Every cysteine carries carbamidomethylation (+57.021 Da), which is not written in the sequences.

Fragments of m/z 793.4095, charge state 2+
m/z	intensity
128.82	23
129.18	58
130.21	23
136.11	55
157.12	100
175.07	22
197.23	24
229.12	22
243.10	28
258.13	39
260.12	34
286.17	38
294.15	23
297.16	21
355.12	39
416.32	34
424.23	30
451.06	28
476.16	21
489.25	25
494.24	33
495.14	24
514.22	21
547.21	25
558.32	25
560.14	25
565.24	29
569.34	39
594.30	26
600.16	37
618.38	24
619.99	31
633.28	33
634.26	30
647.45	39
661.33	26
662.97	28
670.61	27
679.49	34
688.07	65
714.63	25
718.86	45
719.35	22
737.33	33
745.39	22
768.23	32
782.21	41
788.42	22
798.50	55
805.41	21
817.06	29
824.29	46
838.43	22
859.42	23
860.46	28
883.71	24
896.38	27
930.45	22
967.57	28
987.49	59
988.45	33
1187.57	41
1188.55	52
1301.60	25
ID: GVEISIYSQDAYIK (high)
Formula: C72H112N16O24
Share of listed intensity explained: 32%
Bonds covered: 8 of 13
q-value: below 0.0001
Measured neutral mass: 1584.804 Da
Residues whose order the peaks leave open: G1-V2, S5-I6, Q9-D10, A11-Y12, I13-K14
Interpreted peaks: {"260.12": "y2+", "494.24": "y4+", "737.33": "y6+", "824.29": "y7+", "987.49": "y8+", "1187.57": "y10+", "594.30": "y10++", "157.12": "b2+", "286.17": "b3+", "243.10": "y2-NH3+", "476.16": "y4-H2O+", "719.35": "y6-H2O+", "258.13": "a3+", "129.18": "a2+ or y1-H2O+", "136.11": "imm(Y)", "988.45": "y8+ 13C"}

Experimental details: The sample is from Trichodesmium erythraeum IMS101. Experimental condition: strain: IMS101. The sample was digested using trypsin. Data acquired on Orbitrap Fusion. Fragment m/z values are accurate only to about 0.5.